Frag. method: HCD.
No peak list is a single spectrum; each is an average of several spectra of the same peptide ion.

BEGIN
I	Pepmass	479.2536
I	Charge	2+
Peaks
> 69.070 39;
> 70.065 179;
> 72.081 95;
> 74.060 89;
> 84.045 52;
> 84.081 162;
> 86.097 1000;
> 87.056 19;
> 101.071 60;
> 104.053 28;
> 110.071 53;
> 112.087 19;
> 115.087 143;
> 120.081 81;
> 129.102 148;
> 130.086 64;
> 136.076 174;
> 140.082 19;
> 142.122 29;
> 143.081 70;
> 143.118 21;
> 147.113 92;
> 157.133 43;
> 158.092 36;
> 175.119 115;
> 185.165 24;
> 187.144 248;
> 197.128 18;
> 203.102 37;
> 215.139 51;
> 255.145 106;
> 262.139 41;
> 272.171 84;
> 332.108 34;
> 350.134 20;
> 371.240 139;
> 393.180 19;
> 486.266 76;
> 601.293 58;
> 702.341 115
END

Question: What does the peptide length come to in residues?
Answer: The peptide is 9 residues long.

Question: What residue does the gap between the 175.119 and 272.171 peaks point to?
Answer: The step is 97.052; proline (P) has residue mass 97.053 and matches it.

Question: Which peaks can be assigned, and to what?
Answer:
m/z 86.097: Imm-L/I
m/z 187.144: int. IT-CO
m/z 70.065: Imm-P
m/z 115.087: a2
m/z 371.240: y3
m/z 175.119: y1
m/z 702.341: y6
m/z 255.145: y2-NH3
m/z 72.081: Imm-V
m/z 74.060: Imm-T
m/z 272.171: y2
m/z 486.266: y4
m/z 143.081: b2
m/z 601.293: y5
m/z 215.139: int. IT
m/z 158.092: y1-NH3
m/z 332.108: int. TDD
m/z 112.087: Imm-R-NH3
m/z 197.128: int. VP

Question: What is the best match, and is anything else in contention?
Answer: AAITDDVPR
Match confidence: confident

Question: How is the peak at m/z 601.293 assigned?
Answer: m/z 601.293 is identified as y5, representing the last 5 residues (DDVPR), charge 1+.

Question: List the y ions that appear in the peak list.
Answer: y1, y2, y3, y4, y5 and y6.